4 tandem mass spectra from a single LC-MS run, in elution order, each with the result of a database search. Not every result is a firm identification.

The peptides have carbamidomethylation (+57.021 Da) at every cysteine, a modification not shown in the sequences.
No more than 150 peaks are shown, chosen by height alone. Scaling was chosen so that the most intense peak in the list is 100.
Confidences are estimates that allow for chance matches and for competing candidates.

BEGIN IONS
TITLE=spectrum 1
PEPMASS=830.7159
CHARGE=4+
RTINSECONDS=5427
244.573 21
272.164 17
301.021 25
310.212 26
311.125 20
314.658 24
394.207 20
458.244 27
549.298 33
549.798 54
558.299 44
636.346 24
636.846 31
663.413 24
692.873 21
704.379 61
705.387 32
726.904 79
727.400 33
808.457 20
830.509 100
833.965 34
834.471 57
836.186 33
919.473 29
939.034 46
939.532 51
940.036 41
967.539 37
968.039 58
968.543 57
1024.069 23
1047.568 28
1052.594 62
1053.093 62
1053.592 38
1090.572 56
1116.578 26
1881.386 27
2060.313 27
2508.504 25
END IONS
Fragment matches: y(12) 2+ = 726.904, y(14) 2+ +TL = 833.965, y(16) 2+ +PI = 939.034, y(17) 2+ +G = 967.539, y(19) 2+ +GL = 1052.594, b(6) = 704.379, b(8) 2+ +PN = 458.244, b(10) 2+ +LS = 558.299, b(12) 2+ +VG = 636.346, b(10)-H2O 2+ = 549.298, b(10)-H2O 2+ M+1 = 549.798, b(12) 2+ M+1 = 636.846, b(6) M+1 = 705.387, y(12) 2+ M+1 = 727.400, y(14) 2+ M+1 = 834.471, y(16) 2+ M+1 = 939.532, y(16) 2+ M+2 = 940.036, y(17) 2+ M+1 = 968.039, y(17) 2+ M+2 = 968.543, y(19) 2+ M+1 = 1053.093, y(19) 2+ M+2 = 1053.592
Proposed peptide: ERPHLAPNLSVGLGPITLPEMIDRPQLVVR isolated at M+2 (confidence 90%)
Formula: C148H249N43O41S
Explained intensity: 62%
Protein: ABC-type transport auxiliary lipoprotein component domain-containing protein (NITMOv2_0079, A0A0K2G6C7)
Measured neutral mass: 3318.834 Da (M+2 peak)

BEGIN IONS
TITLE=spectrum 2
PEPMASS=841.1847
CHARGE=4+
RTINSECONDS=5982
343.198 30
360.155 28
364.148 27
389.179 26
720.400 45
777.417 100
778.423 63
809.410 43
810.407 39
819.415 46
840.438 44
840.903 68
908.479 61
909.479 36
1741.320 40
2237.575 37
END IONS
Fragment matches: y(6) = 720.400, y(7) +G = 777.417, b(8) = 809.410, b(9) +V = 908.479, y(7) M+1 = 778.423, b(8) M+1 = 810.407, b(9) M+1 = 909.479
Proposed peptide: TLHSAGIEVILDVVYNHTAEGNHLGPTLSFR isolated at M+1 (confidence 45%) / TLHSAGIEVILDVVYNHTAEGN[Deamidated]HLGPTLSFR (confidence 10%) / something unlisted (confidence 45%)
A deamidated peptide is hard to tell from a heavier isotope of the unmodified one.
Measured neutral mass: 3360.710 Da (M+1 peak)

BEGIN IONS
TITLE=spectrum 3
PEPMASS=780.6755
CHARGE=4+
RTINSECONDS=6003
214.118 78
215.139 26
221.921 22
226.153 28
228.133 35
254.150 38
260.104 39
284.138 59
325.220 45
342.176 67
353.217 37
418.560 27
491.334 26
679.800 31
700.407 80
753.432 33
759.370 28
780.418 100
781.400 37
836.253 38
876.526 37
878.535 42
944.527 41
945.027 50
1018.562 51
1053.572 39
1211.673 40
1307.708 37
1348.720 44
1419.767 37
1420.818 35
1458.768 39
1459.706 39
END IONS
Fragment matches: y(6) = 700.407, y(11) = 1211.673, y(12) +H = 1348.720, y(13) +A = 1419.767, y(18) 2+ = 944.527, y(20) 2+ +AF = 1053.572, b(2) +NV = 214.118, b(3) +Q = 342.176, precursor 4+ = 780.418, y(18) 2+ M+1 = 945.027
Proposed peptide: NVQPLTVNFAFGNLALAHNGNLINAQVLR isolated at M+1 (confidence 90%)
Formula: C140H224N42O39
Explained intensity: 41%
Protein: Amidophosphoribosyltransferase (purF, A0A0K2GAX0)
Measured neutral mass: 3118.673 Da (M+1 peak)

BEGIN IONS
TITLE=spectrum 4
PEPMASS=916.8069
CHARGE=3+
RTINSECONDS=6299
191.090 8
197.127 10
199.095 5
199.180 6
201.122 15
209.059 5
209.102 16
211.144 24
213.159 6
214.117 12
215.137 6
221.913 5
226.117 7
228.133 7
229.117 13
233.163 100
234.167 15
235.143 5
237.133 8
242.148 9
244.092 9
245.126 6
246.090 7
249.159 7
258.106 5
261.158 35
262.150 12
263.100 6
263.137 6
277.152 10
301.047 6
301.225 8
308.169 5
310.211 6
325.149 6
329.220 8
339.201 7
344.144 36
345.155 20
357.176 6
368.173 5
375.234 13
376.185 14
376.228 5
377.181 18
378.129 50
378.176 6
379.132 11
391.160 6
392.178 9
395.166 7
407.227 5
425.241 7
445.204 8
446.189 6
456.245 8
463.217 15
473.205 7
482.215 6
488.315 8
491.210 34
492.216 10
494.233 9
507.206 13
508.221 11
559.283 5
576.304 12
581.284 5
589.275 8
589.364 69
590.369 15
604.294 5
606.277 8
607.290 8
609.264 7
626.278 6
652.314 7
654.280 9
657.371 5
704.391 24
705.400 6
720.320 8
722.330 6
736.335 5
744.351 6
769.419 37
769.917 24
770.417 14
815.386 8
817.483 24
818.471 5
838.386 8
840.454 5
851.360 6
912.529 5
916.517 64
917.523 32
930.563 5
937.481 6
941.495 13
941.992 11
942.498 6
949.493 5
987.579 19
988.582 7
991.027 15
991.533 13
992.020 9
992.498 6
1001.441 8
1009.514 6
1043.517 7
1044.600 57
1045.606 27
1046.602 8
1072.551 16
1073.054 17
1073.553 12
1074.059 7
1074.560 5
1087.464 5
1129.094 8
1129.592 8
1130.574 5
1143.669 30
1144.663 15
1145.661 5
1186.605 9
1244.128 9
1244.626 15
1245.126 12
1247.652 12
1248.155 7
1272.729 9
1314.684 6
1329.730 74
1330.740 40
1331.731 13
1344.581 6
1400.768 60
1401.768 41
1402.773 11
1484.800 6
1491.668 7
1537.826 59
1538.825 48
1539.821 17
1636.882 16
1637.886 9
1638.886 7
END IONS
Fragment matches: y(2) +SR = 262.150, y(3) +L = 375.234, y(4) +I = 488.315, y(5) +T = 589.364, y(6) +D = 704.391, y(7) +L = 817.483, y(8) +L = 930.563, y(9) +G = 987.579, y(10) +G = 1044.600, y(11) +V = 1143.669, y(13) +GE = 1329.730, y(14) +A = 1400.768, y(15) +H = 1537.826, y(15) 2+ = 769.419, y(16) +V = 1636.882, y(18) 2+ +NM = 941.495, y(19) 2+ +V = 991.027, y(20) 2+ +Y = 1072.551, y(21) 2+ +L = 1129.094, y(22) 2+ +D = 1186.605, y(23) 2+ +D = 1244.128, b(2) +IF = 261.158, b(3) +D = 376.185, b(4) +D = 491.210, b(5) +L = 604.294, y(2)-NH3 = 245.126, b(4)-H2O = 473.205, a(2) = 233.163, a(4) = 463.217, a(5) = 576.304, int TI-H2O = 197.127, int LS = 201.122, int HA = 209.102, int VN = 214.117, int TI = 215.137, int GGL = 228.133, int DL = 229.117, int YV-CO = 235.143, int VH = 237.133, int NM = 246.090, int LY-CO = 249.159, int AGE = 258.106, int FD = 263.100, int YV = 263.137, int LY = 277.152, int VHA = 308.169, int DDL = 344.144, int VNM = 345.155, int AGEV = 357.176, int MVH = 368.173, int YVN = 377.181, int FDD = 378.129, int DLY = 392.178, int HAGE = 395.166, int NMVH = 482.215, int DDLY = 507.206, int YVNM = 508.221, a(2) M+1 = 234.167, int FDD M+1 = 379.132, b(4) M+1 = 492.216, y(5) M+1 = 590.369, y(6) M+1 = 705.400, y(15) 2+ M+1 = 769.917, y(15) 2+ M+2 = 770.417, y(18) 2+ M+1 = 941.992, y(18) 2+ M+2 = 942.498, y(9) M+1 = 988.582, y(19) 2+ M+1 = 991.533, y(10) M+1 = 1045.606, y(10) M+2 = 1046.602, y(20) 2+ M+1 = 1073.054, y(20) 2+ M+2 = 1073.553, y(20) 2+ M+3 = 1074.059, y(21) 2+ M+1 = 1129.592, y(11) M+1 = 1144.663, y(11) M+2 = 1145.661, y(23) 2+ M+1 = 1244.626, y(23) 2+ M+2 = 1245.126, y(13) M+1 = 1330.740, y(14) M+1 = 1401.768, y(14) M+2 = 1402.773, y(15) M+1 = 1538.825, y(15) M+2 = 1539.821, y(16) M+1 = 1637.886, y(16) M+2 = 1638.886
Proposed peptide: IFDDLYVNMVHAGEVGGLLDTILSR isolated at M+1 (confidence 99%)
Formula: C123H195N31O38S
Explained intensity: 74%
Protein: Type IV pilus biogenesis protein PilC (pilC, A0A0K2G7Z0)
Measured neutral mass: 2747.399 Da (M+1 peak)

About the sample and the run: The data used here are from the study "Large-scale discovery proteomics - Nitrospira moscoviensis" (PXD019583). In terms of species, the sample is from Nitrospira moscoviensis. Digestion: trypsin. Acquired on Q Exactive.